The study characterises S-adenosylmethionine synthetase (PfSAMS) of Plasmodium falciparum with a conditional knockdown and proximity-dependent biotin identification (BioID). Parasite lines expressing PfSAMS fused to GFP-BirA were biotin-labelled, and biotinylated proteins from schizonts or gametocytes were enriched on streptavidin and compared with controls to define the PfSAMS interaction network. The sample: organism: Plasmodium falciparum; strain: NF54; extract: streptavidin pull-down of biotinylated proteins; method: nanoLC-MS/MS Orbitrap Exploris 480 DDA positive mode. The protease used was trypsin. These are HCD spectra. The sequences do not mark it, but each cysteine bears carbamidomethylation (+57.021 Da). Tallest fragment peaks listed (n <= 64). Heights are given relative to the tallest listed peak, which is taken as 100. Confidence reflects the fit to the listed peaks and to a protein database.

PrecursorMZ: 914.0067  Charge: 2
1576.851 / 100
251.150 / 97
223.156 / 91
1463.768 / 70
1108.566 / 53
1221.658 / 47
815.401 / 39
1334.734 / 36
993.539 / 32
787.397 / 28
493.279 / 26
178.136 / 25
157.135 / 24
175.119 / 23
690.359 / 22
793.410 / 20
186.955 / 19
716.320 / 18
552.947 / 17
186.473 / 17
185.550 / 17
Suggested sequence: HIIELIDSLAADVVYR - near certain, 99%
PTMs: none
Molecular formula: C83H135N21O25
Precursor mass error: +2.8 ppm
Intensity explained: 72%
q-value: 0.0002
Measured neutral mass: 1825.999 Da
Peak annotations: 175.12 y1, 793.41 y7, 993.54 y9, 1108.57 y10, 1221.66 y11, 1334.73 y12, 1463.77 y13, 1576.85 y14, 251.15 b2, 493.28 b4, 223.16 a2